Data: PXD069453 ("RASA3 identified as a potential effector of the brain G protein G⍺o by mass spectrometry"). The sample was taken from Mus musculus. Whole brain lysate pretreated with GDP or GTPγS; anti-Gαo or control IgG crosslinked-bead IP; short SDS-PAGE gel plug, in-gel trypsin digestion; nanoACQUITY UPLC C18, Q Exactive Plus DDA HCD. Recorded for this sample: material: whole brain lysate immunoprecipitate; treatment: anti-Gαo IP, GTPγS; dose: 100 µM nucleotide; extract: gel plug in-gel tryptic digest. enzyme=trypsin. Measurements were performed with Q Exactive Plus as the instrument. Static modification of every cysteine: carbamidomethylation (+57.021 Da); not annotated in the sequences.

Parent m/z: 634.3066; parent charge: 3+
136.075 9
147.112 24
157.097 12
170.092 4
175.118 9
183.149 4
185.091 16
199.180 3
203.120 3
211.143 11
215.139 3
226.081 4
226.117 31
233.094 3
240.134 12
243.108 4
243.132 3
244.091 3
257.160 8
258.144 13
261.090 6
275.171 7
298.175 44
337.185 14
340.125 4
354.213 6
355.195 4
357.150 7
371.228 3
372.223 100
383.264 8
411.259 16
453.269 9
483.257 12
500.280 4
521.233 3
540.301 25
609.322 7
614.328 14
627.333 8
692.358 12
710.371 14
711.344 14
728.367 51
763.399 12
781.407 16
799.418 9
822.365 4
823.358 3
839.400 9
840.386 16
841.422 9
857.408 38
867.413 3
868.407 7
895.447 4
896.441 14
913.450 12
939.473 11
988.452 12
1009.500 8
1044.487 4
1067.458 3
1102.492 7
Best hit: SPLIESTANMENNQPQK
How sure: 0.99
Monoisotopic mass: 1899.8996 Da; Matched intensity: 80%; Source protein: Protein phosphatase 1 regulatory subunit 12A (Ppp1r12a, Q9DBR7); Protein's organism: Mus musculus; Order not fixed by the main ion series: S1-P2, T7-A8
Labelled peaks: 147.11 y1 +K | 275.17 y2 +Q | 372.22 y3 +P | 500.28 y4 +Q | 614.33 y5 +N | 728.37 y6 +N | 857.41 y7 +E | 988.45 y8 +M | 1102.49 y9 +N | 185.09 b2 +SP | 298.18 b3 +L | 411.26 b4 +I | 540.30 b5 +E | 627.33 b6 +S | 799.42 b8 +TA | 257.16 y2-H2O | 258.14 y2-NH3 | 354.21 y3-H2O | 355.20 y3-NH3 | 483.26 y4-NH3 | 711.34 y6-NH3 | 839.40 y7-H2O | 840.39 y7-NH3 | 609.32 b6-H2O | 710.37 b7-H2O | 781.41 b8-H2O | 895.45 b9-H2O | 896.44 b9-NH3 | 157.10 a2 | 383.26 a4 | 183.15 int(PL-CO) | 211.14 int(PL) | 215.14 int(IE-CO) | 226.08 int(EN-H2O) | 226.12 int(QP) | 233.09 int(ME-CO) | 243.11 int(NQ) | 243.13 int(IE) | 244.09 int(EN) | 261.09 int(ME) | 357.15 int(NNQ) | 453.27 int(PLIE)